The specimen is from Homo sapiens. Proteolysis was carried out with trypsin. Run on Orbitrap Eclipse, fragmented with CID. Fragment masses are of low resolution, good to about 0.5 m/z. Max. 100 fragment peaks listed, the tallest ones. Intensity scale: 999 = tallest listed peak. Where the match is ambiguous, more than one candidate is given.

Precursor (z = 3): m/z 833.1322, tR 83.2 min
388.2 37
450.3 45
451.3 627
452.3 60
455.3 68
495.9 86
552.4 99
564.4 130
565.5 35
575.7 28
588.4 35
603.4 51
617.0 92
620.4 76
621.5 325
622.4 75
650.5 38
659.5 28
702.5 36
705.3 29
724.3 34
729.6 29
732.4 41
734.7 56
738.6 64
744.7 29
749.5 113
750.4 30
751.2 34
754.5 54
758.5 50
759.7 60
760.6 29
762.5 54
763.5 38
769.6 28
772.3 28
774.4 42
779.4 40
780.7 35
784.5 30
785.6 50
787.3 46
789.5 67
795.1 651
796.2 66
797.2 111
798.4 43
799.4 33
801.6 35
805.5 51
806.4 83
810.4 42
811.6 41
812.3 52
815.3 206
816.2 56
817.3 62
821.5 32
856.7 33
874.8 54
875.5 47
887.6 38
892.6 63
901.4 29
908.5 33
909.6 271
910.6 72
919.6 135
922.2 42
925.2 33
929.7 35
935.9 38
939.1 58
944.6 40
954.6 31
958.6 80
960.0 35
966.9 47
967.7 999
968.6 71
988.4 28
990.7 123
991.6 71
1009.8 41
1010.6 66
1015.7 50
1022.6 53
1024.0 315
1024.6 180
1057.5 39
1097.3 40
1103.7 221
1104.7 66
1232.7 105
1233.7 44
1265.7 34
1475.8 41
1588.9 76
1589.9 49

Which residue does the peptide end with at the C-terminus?
It is lysine (K).

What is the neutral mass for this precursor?
Mass (neutral) 2496.375 Da, computed as (m/z − 1.00728) × 3.

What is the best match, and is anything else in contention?
(tmtpro)-TLGTEIAIEDQIC(cam)QGLK(tmtpro), near certain

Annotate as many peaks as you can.
451.3 = y1 | 564.4 = y2 | 621.5 = y3 | 749.5 = y4 | 909.6 = y5 | 1022.6 = y6 | 1265.7 = y8 | 754.5 = y10++ | 806.4 = b5 | 919.6 = b6 | 990.7 = b7 | 495.9 = b7++ | 1103.7 = b8 | 552.4 = b8++ | 1232.7 = b9 | 617.0 = b9++ | 1475.8 = b11 | 1588.9 = b12 | 795.1 = b12++ | 967.7 = b15++ | 1024.0 = b16++ | 603.4 = y3-H2O | 958.6 = b15-H2O++ | 452.3 = y1 13C | 565.5 = y2 13C | 622.4 = y3 13C | 750.4 = y4 13C | 910.6 = y5 13C | 991.6 = b7 13C | 1104.7 = b8 13C | 1233.7 = b9 13C | 1589.9 = b12 13C